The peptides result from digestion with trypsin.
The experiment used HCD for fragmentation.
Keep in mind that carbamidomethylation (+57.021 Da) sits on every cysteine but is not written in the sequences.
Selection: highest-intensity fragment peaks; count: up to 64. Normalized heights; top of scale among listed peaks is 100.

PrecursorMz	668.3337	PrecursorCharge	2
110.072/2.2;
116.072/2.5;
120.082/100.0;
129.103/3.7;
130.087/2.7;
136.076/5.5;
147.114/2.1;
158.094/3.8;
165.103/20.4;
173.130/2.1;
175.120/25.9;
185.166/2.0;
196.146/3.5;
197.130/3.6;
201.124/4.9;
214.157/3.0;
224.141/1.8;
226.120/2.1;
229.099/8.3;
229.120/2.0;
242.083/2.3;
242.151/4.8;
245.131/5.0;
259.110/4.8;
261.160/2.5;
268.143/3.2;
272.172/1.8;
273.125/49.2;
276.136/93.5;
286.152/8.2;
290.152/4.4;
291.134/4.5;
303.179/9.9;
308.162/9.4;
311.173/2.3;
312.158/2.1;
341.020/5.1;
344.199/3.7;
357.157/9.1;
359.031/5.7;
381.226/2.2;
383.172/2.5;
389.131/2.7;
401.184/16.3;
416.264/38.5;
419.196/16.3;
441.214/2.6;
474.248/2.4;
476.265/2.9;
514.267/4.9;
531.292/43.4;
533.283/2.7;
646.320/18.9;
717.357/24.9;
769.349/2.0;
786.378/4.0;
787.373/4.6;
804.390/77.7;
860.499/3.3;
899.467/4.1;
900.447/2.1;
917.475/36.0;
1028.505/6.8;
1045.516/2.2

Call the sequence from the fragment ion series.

Precursor (2+) at m/z 668.3337: neutral mass 1334.653 Da.

From the C-terminus, the y series, with water plus one proton (19.018) as its origin:
y1 175.120: +156.102 = R
y2 303.179: +128.059 = Q
y3 416.264: +113.085 = L/I
y4 531.292: +115.028 = D
y5 646.320: +115.028 = D
y6 717.357: +71.037 = A
y7 804.390: +87.033 = S
y8 917.475: +113.085 = L/I
Step from the final y ion to the whole peptide (MH+): 418.19 = a stretch of undetermined residues

b series, reading in from the N-terminus, initial value a proton (1.007):
b? 291.134: +290.127 = a stretch of undetermined residues
b? 419.196: +128.062 = Q

These steps get as far as <gap 290.127>QLSADDLQR, leaving the gaps open. Each L may be isoleucine.

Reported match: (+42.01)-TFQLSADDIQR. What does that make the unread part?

290.127: (+42.01)-TF, 290.127 by calculation
Its calculated mass is 1334.647 Da, and the precursor gives 1334.653.

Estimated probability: 99%
Peak labels:
116.07	a1
120.08	imm. F
158.09	y1-NH3
173.13	internal LS-CO
175.12	y1
201.12	internal LS
214.16	internal QL-CO
229.12	internal DI
242.15	internal QL
273.13	b2-H2O
276.14	internal FQ
286.15	y2-NH3
291.13	b2
303.18	y2
389.13	internal SADD
401.18	b3-H2O
416.26	y3
419.20	b3
514.27	b4-H2O
531.29	y4
646.32	y5
717.36	y6
786.38	y7-H2O
787.37	b7-H2O
804.39	y7
899.47	y8-H2O
900.45	y8-NH3
917.48	y8
1028.51	y9-NH3